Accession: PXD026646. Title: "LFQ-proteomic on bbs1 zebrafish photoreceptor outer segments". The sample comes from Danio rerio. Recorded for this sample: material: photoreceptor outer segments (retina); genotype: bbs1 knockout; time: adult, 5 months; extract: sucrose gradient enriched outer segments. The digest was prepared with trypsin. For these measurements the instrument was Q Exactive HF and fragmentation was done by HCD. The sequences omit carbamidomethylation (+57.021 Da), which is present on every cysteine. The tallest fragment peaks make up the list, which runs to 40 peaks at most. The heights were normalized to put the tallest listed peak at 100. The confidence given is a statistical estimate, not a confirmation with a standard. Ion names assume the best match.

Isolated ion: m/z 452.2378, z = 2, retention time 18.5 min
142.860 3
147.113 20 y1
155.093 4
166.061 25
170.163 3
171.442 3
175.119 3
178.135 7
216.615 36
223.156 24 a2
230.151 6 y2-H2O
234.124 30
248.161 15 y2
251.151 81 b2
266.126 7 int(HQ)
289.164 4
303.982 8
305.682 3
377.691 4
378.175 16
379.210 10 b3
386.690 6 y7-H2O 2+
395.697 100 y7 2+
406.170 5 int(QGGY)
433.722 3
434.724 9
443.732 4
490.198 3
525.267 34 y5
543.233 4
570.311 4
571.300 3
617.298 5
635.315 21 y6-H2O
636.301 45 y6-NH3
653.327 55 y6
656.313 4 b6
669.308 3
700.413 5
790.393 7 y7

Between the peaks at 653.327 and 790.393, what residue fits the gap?
Gap of 137.066 observed, consistent with residue mass 137.059 for histidine (H).

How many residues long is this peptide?
The peptide is 8 residues long.

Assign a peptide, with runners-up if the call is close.
LHQGGYTK [firm, 99%]

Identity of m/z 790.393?
Ion: y7. m/z: 790.393. Corresponds to the last 7 residues (HQGGYTK), charge 1+.

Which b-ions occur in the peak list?
b2, b3 and b6.